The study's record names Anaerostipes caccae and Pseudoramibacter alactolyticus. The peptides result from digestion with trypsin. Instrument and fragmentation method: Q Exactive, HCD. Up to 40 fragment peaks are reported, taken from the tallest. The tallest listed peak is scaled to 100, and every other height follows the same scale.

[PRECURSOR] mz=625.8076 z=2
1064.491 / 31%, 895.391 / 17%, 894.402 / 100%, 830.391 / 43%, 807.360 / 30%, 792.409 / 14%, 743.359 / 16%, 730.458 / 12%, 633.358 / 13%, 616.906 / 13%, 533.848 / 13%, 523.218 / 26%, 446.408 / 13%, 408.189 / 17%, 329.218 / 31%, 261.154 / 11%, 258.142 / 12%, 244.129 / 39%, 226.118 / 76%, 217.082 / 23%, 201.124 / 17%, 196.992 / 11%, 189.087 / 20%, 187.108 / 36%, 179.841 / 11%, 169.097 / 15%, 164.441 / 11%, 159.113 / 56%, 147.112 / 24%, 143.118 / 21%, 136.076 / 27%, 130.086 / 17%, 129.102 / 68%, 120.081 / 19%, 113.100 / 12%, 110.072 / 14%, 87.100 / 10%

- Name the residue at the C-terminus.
  Lysine [K].

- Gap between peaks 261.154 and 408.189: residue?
  Between the peaks lies a gap of 147.035, matching methionine (M) with oxidation, for which the residue mass is 147.035.

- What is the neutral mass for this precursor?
  Computed: 1249.601 Da. Method: (m/z − 1.00728) × 2.

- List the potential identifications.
  VSGLSGNIDM[Oxidation]NK
Assignment confidence: near certain

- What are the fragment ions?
  y1-H2O	129.102
y1-NH3	130.086
y1	147.112
a2	159.113
b2-H2O	169.097
b2	187.108
int. LS	201.124
b3-H2O	226.118
b3	244.129
int. SGL	258.142
y2	261.154
y3	408.189
y4	523.218
y7	807.360
y8	894.402
y10	1064.491

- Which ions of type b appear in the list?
  b2 and b3.

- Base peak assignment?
  mz=894.402; ion=y8; description=the last 8 residues (SGNIDMNK), charge 1+